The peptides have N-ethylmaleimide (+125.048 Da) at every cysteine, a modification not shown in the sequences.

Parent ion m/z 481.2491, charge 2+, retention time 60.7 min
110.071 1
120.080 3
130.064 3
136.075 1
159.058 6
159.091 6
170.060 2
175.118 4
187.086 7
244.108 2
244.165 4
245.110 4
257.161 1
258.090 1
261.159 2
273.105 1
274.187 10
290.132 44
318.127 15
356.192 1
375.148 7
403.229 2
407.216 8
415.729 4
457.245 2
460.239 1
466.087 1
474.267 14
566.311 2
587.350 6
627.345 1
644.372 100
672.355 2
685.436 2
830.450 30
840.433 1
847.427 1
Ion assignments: 175.118 y1 +R; 274.187 y2 +V; 403.229 y3 +E; 474.267 y4 +A; 587.350 y5 +L; 644.372 y6 +G; 830.450 y7 +W; 415.729 y7++; 318.127 b2 +MW; 375.148 b3 +G; 257.161 y2-NH3; 627.345 y6-NH3; 407.216 y7-NH3++; 290.132 a2; 244.108 internal WG; 159.091 Imm-W
Call: MWGLAEVR [confident]
Mods: none; Calculated mass: 960.4851 Da; Error: -1.5 ppm; Explained intensity: 84%; Backbone bonds with an ion: 7 of 7; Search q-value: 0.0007; Measured neutral mass: 960.484 Da

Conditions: Species in the dataset: Yarrowia lipolytica and Rhodotorula toruloides. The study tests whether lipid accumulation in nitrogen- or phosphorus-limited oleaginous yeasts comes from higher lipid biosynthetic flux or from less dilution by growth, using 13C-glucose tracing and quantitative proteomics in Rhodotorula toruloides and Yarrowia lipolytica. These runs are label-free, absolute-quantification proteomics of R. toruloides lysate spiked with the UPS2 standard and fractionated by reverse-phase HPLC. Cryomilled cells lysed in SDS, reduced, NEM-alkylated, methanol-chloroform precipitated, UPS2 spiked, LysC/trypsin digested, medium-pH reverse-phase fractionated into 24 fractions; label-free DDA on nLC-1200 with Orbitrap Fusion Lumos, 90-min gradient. Conditions of this sample: strain: IFO0880; material: cells; method: label-free data-dependent acquisition, Orbitrap Fusion Lumos. The protease used was trypsin. These are HCD spectra.